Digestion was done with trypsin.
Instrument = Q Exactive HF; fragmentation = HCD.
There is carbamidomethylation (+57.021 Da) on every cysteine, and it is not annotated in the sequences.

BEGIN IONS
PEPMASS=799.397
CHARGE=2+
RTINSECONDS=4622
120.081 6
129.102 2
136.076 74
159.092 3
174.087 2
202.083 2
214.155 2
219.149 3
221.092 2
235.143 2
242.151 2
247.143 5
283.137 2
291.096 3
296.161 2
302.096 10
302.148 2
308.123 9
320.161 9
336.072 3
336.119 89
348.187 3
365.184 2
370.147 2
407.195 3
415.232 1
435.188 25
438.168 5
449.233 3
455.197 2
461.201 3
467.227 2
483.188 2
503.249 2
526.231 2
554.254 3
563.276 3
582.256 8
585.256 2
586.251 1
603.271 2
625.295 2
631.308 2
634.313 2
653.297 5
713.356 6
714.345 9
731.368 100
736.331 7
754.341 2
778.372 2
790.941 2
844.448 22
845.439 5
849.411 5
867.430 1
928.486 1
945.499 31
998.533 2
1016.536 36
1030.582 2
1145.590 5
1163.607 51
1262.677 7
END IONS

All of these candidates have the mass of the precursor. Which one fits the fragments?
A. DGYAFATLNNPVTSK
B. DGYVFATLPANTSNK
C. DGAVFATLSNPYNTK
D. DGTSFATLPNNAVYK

Which one? B, DGYVFATLPANTSNK. Counting the matched b and y ions gives 2 for A, 16 for B, 0 for C and 0 for D.

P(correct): 0.99
Fragment annotation: y7 = 731.368, b3 = 336.119, immonium Y = 136.076, y11 = 1163.607, y10 = 1016.536, y9 = 945.499, b4 = 435.188, y8 = 844.448, internal GYV = 320.161, a3 = 308.123, y7-NH3 = 714.345, b5 = 582.256, y12 = 1262.677, b7-H2O = 736.331, immonium F = 120.081, y7-H2O = 713.356, b8-H2O = 849.411, b6 = 653.297, internal VF = 247.143, y11-H2O = 1145.590, y5 = 563.276, internal VF-CO = 219.149, y3 = 348.187, y4 = 449.233, a4 = 407.195, y10-H2O = 998.533, internal GY = 221.092, b7 = 754.341, y1-H2O = 129.102, internal SN-CO = 174.087, y6 = 634.313, internal SN = 202.083, a6 = 625.295, internal GYVF = 467.227, b8 = 867.430